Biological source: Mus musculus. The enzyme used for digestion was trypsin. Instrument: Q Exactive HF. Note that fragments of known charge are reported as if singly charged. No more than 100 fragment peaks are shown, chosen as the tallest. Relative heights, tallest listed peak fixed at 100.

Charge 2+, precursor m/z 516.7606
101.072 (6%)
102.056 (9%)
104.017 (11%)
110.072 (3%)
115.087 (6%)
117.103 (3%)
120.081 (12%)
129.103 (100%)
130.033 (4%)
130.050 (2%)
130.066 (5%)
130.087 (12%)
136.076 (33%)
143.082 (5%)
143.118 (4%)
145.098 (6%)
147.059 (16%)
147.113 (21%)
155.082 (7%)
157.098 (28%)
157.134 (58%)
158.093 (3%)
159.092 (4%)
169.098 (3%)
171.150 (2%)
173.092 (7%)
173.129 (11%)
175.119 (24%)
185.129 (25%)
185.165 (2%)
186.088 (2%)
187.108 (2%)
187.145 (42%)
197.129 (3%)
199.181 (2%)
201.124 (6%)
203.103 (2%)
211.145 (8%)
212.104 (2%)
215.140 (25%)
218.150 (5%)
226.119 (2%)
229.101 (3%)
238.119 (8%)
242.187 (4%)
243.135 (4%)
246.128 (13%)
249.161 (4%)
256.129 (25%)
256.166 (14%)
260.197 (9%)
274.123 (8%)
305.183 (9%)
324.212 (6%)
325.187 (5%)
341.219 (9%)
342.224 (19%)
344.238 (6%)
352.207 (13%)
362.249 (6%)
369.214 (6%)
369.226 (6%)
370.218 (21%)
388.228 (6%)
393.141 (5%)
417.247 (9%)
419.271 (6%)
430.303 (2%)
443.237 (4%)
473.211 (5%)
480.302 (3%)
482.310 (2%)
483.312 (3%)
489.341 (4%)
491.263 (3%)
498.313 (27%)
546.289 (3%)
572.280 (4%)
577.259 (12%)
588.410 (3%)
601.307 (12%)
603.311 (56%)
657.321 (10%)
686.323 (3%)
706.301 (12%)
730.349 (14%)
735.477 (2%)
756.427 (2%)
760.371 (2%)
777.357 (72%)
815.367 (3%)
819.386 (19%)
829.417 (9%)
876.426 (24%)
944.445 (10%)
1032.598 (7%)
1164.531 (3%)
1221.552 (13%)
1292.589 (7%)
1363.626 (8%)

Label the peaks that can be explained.
y1 = 175.12; y3 = 417.25; y4 = 546.29; y6 = 777.36; y7 = 876.43; b2 = 157.10; b3 = 256.17; y1-NH3 = 158.09; a2 = 129.10; imm E = 102.06

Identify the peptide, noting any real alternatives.
GVVC(+57.02)AEIER
Est. probability: 95%
Alternatives: -

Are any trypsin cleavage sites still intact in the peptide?
Missed cleavages: none.